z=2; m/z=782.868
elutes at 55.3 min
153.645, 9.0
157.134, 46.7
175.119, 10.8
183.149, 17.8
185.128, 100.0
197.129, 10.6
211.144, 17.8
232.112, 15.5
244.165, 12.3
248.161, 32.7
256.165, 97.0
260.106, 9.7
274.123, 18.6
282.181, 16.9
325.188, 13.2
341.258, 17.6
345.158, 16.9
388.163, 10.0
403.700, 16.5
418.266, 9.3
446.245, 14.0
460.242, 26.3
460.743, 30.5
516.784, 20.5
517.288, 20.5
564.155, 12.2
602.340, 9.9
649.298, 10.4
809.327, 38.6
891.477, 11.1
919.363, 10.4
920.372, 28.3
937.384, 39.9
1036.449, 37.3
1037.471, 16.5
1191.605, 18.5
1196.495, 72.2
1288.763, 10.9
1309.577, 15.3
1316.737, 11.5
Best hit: LAAIC[+57.0215]VQC[+57.0215]C[+57.0215]DQVK (confidence 99%)
Mods: carbamidomethylation on C5, carbamidomethylation on C8 and carbamidomethylation on C9
Molecular formula: C63H109N19O21S3
Calculated monoisotopic mass: 1563.7208 Da
Share of listed intensity explained: 61%
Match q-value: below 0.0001
Source protein: DUF47 domain-containing protein (Rmet_1974, Q1LLX3)
Residues: 114-126
Organism: Cupriavidus metallidurans
Precursor neutral mass: 1563.721 Da
Assignments:
ion	m/z
b2	185.128
b3	256.165
y9	1196.495
a2	157.134
y7	937.384
y6	809.327
y8	1036.449
y7-NH3	920.372
internal-IC[+57.0215]	274.123
internal-AIC[+57.0215]	345.158
internal-C[+57.0215]V-CO	232.112
y10	1309.577
internal-QC[+57.0215]C[+57.0215]D	564.155
y5	649.298
y7-H2O	919.363
internal-C[+57.0215]VQ	388.163
internal-C[+57.0215]V	260.106

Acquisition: The sample was taken from Cupriavidus metallidurans CH34. Experimental condition: medium: Tris-buffered mineral salt medium with sodium gluconate. Proteins were proteolysed with trypsin. The measurements used Orbitrap Exploris 480 as the mass spectrometer and HCD for fragmentation.